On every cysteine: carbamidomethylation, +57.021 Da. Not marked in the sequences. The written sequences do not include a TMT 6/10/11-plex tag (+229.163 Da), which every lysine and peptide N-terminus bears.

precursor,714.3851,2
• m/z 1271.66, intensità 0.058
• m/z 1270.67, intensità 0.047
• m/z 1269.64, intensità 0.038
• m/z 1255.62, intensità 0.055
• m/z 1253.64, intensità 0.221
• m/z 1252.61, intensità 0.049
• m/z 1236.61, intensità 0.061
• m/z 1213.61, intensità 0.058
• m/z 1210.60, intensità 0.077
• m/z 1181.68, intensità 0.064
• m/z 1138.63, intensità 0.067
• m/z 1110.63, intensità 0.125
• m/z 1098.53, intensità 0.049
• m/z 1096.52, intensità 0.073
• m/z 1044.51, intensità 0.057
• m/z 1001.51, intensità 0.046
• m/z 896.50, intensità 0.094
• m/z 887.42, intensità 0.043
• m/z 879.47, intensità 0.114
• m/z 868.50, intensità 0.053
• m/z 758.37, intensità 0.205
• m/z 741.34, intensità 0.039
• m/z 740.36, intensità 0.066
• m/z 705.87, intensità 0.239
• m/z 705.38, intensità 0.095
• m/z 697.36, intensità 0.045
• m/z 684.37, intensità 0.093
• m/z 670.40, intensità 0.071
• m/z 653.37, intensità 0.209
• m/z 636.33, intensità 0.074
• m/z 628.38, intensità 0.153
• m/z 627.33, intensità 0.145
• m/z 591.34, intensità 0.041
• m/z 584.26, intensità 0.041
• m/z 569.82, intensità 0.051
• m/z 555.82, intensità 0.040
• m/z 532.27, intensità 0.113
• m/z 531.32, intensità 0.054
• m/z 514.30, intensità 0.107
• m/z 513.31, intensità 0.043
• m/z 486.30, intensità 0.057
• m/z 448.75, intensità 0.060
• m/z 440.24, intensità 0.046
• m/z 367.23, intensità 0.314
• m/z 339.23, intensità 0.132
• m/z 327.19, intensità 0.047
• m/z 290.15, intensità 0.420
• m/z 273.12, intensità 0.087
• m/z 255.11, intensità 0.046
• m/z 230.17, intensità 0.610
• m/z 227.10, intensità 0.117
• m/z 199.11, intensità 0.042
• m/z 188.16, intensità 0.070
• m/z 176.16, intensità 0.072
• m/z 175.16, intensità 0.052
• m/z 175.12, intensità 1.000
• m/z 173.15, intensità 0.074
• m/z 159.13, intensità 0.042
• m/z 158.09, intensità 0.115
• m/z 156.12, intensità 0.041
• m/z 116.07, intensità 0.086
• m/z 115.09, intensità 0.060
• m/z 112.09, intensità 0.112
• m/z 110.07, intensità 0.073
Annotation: 175.12 y(1), 230.17 tag ion, 290.15 y(2), 367.23 b(1), 705.87 p-NH3(2+), 1253.64 b(8), 653.37 b(3)-NH3, 758.37 y(6), 627.33 b(8)(2+), 339.23 a(1), 1110.63 a(7), 227.10 internal PE, 158.09 y(1)-NH3, 879.47 b(5)-NH3, 532.27 y(4), 112.09 R-NH3 immonium, 514.30 b(2), 705.38 p-H2O(2+), 896.50 b(5), 273.12 y(2)-NH3, 110.07 H immonium, 670.40 b(3), 1138.63 b(7), 740.36 y(6)-H2O, 1236.61 b(8)-NH3, 448.75 b(5)(2+), 1044.51 y(8)-NH3, 486.30 a(2), 868.50 a(5), 569.82 b(7)(2+), 440.24 b(5)-NH3(2+), 199.11 internal PE-CO, 584.26 internal PELED, 741.34 y(6)-NH3
Candidate: HFRPELEDR (confident)
Monoisotopic mass: 1426.7520 Da; Intensity explained: 75%; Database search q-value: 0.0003; Species: Mus musculus; Neutral mass: 1426.756 Da; Residues whose order the peaks leave open: P4-E5, L6-E7

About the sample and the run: Sample source (organism): Mus musculus. Conditions of this sample: material: skeletal muscle. Digest: trypsin. Acquisition instrument: Q Exactive HF.